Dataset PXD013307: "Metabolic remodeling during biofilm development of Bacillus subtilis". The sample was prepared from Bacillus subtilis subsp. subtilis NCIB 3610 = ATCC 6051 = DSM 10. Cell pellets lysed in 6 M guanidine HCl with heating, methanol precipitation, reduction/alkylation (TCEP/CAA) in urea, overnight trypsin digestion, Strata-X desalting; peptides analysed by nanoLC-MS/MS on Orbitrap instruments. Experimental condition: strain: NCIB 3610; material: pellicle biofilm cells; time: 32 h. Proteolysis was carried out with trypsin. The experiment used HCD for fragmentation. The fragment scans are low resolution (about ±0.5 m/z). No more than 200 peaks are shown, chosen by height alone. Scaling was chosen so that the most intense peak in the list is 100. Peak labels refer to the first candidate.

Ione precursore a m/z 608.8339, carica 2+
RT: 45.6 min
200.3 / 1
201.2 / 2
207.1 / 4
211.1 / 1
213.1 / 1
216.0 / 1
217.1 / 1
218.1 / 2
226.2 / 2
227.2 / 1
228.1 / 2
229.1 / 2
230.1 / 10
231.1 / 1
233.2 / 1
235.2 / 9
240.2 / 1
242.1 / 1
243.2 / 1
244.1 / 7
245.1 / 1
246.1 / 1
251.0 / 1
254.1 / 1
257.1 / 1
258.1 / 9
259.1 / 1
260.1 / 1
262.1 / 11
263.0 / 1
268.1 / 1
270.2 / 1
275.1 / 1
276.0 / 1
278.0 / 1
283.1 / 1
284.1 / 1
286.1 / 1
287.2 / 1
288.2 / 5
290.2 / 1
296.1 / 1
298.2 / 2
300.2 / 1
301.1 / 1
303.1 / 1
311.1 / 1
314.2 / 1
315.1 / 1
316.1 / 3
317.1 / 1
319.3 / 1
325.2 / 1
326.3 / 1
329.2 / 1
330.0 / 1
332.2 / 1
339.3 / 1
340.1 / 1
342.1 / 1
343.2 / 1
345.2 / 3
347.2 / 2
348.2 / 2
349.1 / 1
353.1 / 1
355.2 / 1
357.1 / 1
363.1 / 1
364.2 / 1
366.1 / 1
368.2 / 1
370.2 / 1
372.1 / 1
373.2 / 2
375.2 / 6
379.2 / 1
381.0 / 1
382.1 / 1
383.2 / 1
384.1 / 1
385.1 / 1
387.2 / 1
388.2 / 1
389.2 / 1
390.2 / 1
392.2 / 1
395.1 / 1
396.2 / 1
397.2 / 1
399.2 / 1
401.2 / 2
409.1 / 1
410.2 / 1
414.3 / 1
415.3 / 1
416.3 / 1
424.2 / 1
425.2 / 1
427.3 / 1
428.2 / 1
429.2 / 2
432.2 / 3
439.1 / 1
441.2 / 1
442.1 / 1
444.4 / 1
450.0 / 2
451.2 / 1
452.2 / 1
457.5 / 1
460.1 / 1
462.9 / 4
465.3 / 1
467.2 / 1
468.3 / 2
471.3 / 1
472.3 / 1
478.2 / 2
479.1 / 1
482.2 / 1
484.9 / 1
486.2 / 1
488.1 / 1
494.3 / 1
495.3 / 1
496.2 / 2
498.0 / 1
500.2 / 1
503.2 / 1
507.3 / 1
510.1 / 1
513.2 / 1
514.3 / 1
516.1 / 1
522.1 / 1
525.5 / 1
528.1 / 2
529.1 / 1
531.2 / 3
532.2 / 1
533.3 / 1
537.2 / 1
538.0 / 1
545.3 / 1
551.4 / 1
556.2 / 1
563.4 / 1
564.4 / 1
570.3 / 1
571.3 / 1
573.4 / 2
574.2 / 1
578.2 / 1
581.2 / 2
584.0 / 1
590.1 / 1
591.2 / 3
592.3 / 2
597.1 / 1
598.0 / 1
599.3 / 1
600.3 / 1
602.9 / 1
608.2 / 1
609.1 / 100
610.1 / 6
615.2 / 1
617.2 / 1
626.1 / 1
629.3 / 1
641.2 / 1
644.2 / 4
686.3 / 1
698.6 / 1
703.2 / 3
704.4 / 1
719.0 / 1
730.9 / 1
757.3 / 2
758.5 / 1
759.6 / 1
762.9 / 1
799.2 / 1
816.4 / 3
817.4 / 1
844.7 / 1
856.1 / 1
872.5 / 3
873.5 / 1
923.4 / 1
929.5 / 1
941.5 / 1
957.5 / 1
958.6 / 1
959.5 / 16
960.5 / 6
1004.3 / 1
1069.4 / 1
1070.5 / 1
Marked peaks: y2 = 244.1; y4 = 432.2; y5 = 531.2; y6 = 644.2; y7 = 757.3; y8 = 872.5; y9 = 959.5; b2 = 258.1; b6 = 686.3; y2-18 = 226.2; a2 = 230.1; y5 13C = 532.2; y7 13C = 758.5; y8 13C = 873.5; y9 13C = 960.5
Leading candidate: AWSDLLVSTPK [99%]
Modifications: none; Monoisotopic mass: 1215.6499 Da; Precursor error: +2.7 ppm; From protein: Putative cytochrome P450 YjiB (yjiB, O34374); Residues: 160-170; Taxon: Bacillus subtilis; Neutral mass: 1215.653 Da